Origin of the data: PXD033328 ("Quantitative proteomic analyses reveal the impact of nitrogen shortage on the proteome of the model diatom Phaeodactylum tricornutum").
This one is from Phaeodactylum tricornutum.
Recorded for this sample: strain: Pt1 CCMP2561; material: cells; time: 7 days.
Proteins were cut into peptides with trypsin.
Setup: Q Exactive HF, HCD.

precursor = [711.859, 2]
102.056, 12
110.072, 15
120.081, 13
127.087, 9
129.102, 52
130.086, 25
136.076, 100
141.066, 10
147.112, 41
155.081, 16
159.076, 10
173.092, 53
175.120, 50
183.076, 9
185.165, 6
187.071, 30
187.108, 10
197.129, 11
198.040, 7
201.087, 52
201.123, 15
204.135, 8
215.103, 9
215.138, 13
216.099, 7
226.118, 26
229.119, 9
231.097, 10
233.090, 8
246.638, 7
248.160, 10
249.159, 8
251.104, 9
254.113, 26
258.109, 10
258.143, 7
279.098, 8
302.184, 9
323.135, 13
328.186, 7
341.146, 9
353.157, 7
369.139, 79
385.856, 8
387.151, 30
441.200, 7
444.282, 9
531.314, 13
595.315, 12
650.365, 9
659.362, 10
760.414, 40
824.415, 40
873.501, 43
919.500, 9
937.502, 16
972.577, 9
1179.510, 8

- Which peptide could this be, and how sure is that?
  {"EAADVLTQSM[Oxidation]LTK": 0.99}

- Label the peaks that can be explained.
  147.112 [y1 +K] | 248.160 [y2 +T] | 595.315 [y5 +SM[Oxidation]L] | 824.415 [y7 +TQ] | 937.502 [y8 +L] | 201.087 [b2 +EA] | 387.151 [b4 +AD] | 129.102 [y1-18] | 130.086 [y1-17] | 444.282 [y4-64] | 531.314 [y5-64] | 760.414 [y7-64] | 873.501 [y8-64] | 919.500 [y8-18] | 972.577 [y9-64] | 183.076 [b2-18] | 254.113 [b3-18] | 369.139 [b4-18] | 102.056 [a1] | 173.092 [a2] | 258.109 [internal-AAD] | 328.186 [internal-DVL]

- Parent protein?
  Clp R domain-containing protein (PHATRDRAFT_51134, B7G704), residues 123 to 135.

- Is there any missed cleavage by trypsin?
  None present.

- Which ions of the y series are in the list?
  y1, y2, y5, y7 and y8.